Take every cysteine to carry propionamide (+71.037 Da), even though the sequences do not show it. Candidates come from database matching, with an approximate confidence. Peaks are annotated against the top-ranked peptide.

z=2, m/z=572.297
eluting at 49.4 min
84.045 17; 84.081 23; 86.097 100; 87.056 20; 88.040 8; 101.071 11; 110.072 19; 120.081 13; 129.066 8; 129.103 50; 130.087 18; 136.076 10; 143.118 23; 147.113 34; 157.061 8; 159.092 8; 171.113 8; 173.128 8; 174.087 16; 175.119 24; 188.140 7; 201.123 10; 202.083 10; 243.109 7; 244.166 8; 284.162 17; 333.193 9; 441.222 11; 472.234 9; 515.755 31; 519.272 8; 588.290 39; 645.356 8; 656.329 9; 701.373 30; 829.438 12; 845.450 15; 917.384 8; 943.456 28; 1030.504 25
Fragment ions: [(84.045, "immonium E-H2O"), (86.097, "immonium L/I"), (87.056, "immonium N"), (101.071, "immonium Q"), (110.072, "immonium H"), (120.081, "immonium F"), (173.128, "a2"), (174.087, "int(SN-CO)"), (175.119, "y1"), (201.123, "b2"), (202.083, "int(SN)"), (243.109, "int(NQ)"), (441.222, "y3"), (472.234, "y7 2+"), (515.755, "y8 2+"), (588.290, "y4"), (701.373, "y5"), (829.438, "y6"), (943.456, "y7"), (1030.504, "y8")]
Possible identities:
1) ISNQIFHER - almost certain
Calculated monoisotopic mass: 1142.5833 Da
Matched intensity: 60%
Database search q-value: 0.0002
Protein's organism: Homo sapiens
Observed mass: 1142.579 Da

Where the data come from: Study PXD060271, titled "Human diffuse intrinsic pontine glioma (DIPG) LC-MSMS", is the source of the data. Sample: Homo sapiens. The digestion used trypsin. The instrument in this experiment was Q Exactive HF; ions were fragmented by HCD.